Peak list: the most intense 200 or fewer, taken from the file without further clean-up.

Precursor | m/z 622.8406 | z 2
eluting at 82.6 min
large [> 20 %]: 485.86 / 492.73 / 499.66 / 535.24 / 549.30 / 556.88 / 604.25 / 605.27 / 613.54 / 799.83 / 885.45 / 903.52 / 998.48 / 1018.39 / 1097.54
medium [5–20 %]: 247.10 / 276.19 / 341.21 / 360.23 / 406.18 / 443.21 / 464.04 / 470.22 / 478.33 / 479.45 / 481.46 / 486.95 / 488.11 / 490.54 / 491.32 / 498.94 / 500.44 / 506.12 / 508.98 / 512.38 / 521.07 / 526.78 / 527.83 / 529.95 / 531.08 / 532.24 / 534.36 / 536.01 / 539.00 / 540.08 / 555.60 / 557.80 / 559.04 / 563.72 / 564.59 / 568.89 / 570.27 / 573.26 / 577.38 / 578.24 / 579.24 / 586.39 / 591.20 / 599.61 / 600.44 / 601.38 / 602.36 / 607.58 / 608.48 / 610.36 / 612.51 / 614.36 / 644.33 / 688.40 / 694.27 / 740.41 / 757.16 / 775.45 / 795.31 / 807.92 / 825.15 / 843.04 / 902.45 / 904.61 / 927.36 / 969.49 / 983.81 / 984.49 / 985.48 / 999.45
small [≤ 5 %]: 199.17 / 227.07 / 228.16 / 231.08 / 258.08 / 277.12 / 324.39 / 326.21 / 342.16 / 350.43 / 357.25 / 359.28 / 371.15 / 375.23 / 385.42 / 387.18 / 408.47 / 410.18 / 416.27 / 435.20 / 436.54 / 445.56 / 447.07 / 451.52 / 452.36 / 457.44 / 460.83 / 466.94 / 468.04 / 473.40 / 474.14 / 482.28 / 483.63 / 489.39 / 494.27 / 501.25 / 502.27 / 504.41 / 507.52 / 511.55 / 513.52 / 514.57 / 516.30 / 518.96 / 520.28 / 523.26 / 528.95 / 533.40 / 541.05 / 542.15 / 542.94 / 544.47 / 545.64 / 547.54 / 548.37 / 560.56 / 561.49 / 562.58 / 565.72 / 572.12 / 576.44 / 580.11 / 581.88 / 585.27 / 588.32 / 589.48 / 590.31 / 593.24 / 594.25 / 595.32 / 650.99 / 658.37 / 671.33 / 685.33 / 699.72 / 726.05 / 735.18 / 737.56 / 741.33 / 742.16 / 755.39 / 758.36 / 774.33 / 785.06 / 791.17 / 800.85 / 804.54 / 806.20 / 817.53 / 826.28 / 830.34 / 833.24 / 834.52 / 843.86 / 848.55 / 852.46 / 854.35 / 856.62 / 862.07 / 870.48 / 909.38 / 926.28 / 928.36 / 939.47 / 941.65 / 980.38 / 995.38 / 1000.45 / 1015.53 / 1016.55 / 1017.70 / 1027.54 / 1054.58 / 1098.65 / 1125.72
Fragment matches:
| m/z | ion |
|---|---|
| 247.10 | y2 |
| 360.23 | y3 |
| 488.11 | y4 |
| 775.45 | y7 |
| 903.52 | y8 |
| 1018.39 | y9 |
| 227.07 | b2 |
| 470.22 | b4 |
| 757.16 | b7 |
| 885.45 | b8 |
| 998.48 | b9 |
| 499.66 | b9²⁺ |
| 1097.54 | b10 |
| 549.30 | b10²⁺ |
| 443.21 | b8²⁺ or y8-H2O²⁺ |
| 613.54 | prec-H2O²⁺ |
| 904.61 | y8+i |
| 999.45 | b9+i |
| 1098.65 | b10+i |
Putative peptide: ILDQSAEKIVE
Match confidence: confident
Calculated monoisotopic mass: 1243.6660 Da
Error: +0.5 ppm
Bond coverage: 7 of 10
Measured neutral mass: 1243.667 Da

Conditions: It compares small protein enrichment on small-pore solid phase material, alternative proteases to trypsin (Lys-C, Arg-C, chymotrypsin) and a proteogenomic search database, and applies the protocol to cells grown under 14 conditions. Experimental condition: organism: Bacillus subtilis; strain: 168 trp+; material: cells; extract: Arg-C digest; method: LTQ Orbitrap Elite, CID. Enzyme: trypsin. Peptides were fragmented with CID. Fragment masses are of low resolution, good to about 0.5 m/z.